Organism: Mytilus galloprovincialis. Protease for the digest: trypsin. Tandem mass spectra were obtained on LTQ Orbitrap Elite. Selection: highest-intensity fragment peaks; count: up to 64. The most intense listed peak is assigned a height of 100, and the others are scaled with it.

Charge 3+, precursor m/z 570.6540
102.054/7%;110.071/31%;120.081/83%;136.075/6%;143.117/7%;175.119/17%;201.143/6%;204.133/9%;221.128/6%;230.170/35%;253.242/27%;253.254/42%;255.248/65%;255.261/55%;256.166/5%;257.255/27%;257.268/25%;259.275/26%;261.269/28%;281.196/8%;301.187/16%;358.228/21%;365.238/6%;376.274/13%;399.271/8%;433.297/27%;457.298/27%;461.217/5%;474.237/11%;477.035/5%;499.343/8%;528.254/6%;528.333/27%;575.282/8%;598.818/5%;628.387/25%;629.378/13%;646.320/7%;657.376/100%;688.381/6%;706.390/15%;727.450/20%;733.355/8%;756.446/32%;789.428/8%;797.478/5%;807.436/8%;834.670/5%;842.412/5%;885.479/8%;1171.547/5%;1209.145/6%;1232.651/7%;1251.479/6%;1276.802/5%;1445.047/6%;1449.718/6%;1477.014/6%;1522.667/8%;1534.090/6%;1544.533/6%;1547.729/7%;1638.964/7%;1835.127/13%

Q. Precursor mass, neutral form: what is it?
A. Applying (m/z − 1.00728) × 3 yields 1708.940 Da.

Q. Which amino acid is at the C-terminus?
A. K (lysine).

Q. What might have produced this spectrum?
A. (tmt)-QVAEVFTGSEGK(tmt) (secure)

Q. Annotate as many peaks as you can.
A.
imm. E: 102.05
imm. F: 120.08
whole tag: 230.17
b1+: 358.23
y1+: 376.27
y2+: 433.30
b2+: 457.30
b3+: 528.33
a4+: 629.38
b4+: 657.38
y5-H2O+: 688.38
y5+: 706.39
b5+: 756.45
y6-H2O+: 789.43
y6+: 807.44

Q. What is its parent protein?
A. ATP synthase subunit beta (MGAL_10B034457, A0A8B6H7T7), residues 495 to 506; the same sequence is also encoded elsewhere (other genes: 1).